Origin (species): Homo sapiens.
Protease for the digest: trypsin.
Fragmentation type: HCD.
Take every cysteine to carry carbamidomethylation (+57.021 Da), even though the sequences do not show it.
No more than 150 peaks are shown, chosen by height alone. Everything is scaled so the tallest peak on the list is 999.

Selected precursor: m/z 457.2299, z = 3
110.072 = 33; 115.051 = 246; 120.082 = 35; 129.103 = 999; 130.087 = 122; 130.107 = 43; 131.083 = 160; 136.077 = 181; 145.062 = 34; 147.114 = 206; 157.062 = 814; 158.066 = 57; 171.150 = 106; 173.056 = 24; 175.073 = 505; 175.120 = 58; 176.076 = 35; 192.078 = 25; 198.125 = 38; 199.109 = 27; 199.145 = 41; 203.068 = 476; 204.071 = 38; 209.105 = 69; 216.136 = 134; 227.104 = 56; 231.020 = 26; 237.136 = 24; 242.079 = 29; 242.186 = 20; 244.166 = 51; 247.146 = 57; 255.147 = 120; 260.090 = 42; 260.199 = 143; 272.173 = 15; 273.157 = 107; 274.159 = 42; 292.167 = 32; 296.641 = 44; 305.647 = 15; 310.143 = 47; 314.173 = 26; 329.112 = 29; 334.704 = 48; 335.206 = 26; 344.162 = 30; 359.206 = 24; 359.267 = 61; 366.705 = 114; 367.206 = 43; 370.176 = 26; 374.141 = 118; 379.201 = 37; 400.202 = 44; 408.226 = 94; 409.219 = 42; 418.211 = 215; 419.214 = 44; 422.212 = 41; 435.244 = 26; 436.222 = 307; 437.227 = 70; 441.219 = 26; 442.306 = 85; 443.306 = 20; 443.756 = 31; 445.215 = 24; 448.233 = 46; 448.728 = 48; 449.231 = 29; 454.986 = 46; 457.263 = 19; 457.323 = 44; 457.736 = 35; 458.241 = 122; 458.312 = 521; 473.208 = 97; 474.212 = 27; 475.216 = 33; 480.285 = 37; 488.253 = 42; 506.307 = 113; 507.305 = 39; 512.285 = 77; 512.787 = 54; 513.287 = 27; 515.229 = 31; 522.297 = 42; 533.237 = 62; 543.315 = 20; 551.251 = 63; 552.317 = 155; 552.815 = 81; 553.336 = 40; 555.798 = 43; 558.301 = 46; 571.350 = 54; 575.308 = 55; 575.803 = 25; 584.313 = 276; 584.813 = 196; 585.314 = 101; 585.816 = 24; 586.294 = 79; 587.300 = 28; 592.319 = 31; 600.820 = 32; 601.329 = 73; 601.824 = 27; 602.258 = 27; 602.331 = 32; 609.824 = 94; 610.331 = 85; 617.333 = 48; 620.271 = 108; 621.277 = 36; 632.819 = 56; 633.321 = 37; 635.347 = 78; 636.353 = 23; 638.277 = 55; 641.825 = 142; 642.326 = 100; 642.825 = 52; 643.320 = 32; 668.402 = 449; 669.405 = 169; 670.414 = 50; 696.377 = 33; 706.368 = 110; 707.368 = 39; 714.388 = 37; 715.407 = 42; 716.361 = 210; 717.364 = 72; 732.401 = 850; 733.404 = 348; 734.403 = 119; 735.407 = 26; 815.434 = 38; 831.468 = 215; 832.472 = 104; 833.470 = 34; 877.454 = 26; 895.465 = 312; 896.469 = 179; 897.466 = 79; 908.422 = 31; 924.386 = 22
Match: SDGSKYPEM(ox)VLK (prob. 99%)
Theoretical neutral mass: 1368.6595 Da | Mass error: +6.1 ppm | Backbone bonds with an ion: 11 of 11 | Species: Homo sapiens | Precursor neutral mass: 1368.668 Da | Stretches of unproven order: none
Fragment annotation:
- 129.103: y_1-H2O
- 130.087: y_1-NH3
- 130.107: y_1-H2O iso1
- 136.077: Imm-Y
- 147.114: y_1
- 175.073: a_2
- 176.076: a_2 iso1
- 203.068: b_2
- 204.071: b_2 iso1
- 242.079: b_3-H2O
- 242.186: y_2-H2O
- 255.147: internal GSK-H2O
- 260.090: b_3
- 260.199: y_2
- 273.157: internal GSK
- 274.159: internal GSK iso1
- 329.112: b_4-H2O
- 334.704: y_6-CH4SO^2+
- 335.206: y_6-CH4SO^2+ iso1
- 359.267: y_3
- 366.705: y_6^2+
- 367.206: y_6^2+ iso1
- 374.141: internal PEM(ox)
- 379.201: internal SKY
- 436.222: internal GSKY
- 437.227: internal GSKY iso1
- 442.306: y_4-CH4SO
- 443.306: y_4-CH4SO iso1
- 448.233: y_7^2+
- 473.208: internal PEM(ox)V
- 474.212: internal PEM(ox)V iso1
- 475.216: b_5
- 480.285: y_8-CH4SO^2+
- 506.307: y_4
- 507.305: y_4 iso1
- 512.285: y_8^2+
- 512.787: y_8^2+ iso1
- 513.287: y_8^2+ iso2
- 552.317: y_10-CH4SO^2+
- 552.815: y_10-CH4SO^2+ iso1
- 555.798: y_9^2+
- 571.350: y_5-CH4SO
- 575.308: y_10-H2O^2+
- 584.313: y_10^2+
- 584.813: y_10^2+ iso1
- 585.314: y_10^2+ iso2
- 585.816: y_10^2+ iso3
- 586.294: internal PEM(ox)VL
- 587.300: internal PEM(ox)VL iso1
- 609.824: y_11-CH4SO^2+
- 610.331: y_11-CH4SO^2+ iso1
- 617.333: y_5-H2O
- 620.271: b_6-H2O
- 621.277: b_6-H2O iso1
- 632.819: y_11-H2O^2+
- 633.321: y_11-H2O^2+ iso1
- 635.347: y_5
- 636.353: y_5 iso1
- 638.277: b_6
- 641.825: y_11^2+
- 642.326: y_11^2+ iso1
- 642.825: y_11^2+ iso2
- 643.320: y_11^2+ iso3
- 668.402: y_6-CH4SO
- 669.405: y_6-CH4SO iso1
- 670.414: y_6-CH4SO iso2
- 714.388: y_6-H2O
- 732.401: y_6
- 733.404: y_6 iso1
- 734.403: y_6 iso2
- 735.407: y_6 iso3
- 831.468: y_7-CH4SO
- 832.472: y_7-CH4SO iso1
- 833.470: y_7-CH4SO iso2
- 877.454: y_7-H2O
- 895.465: y_7
- 896.469: y_7 iso1
- 897.466: y_7 iso2